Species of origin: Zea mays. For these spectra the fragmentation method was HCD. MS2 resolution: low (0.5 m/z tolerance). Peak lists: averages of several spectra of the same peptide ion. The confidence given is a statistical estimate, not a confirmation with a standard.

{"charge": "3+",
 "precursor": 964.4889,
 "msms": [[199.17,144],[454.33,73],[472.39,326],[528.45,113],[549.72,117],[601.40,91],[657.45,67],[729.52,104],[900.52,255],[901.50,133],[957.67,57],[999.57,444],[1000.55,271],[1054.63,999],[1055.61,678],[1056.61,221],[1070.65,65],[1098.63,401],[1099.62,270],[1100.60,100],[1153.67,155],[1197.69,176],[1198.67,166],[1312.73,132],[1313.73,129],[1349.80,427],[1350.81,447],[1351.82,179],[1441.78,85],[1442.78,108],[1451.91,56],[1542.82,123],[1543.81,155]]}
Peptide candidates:
* VDEGRDEVVVVDETPVVPEVQEPEVK, probability 99%
PTMs: none
Chemical formula: C125H203N31O47
Calculated monoisotopic mass: 2890.4448 Da
Bonds covered: 13 of 25
Order taken from the database: V1-V8, P15-V16, E19-V20, P23-K26
Ions assigned: 454.33 = y4-H2O, 472.39 = y4, 549.72 = b10(2+), 601.40 = y5, 729.52 = y6, 900.52 = b8, 901.50 = b8 13C, 957.67 = y8, 999.57 = b9, 1000.55 = b9 13C, 1054.63 = y9, 1055.61 = y9 13C, 1070.65 = a10, 1098.63 = b10, 1099.62 = b10 13C, 1153.67 = y10, 1197.69 = b11, 1198.67 = b11 13C, 1312.73 = b12, 1313.73 = b12 13C, 1349.80 = y12, 1350.81 = y12 13C, 1441.78 = b13, 1542.82 = b14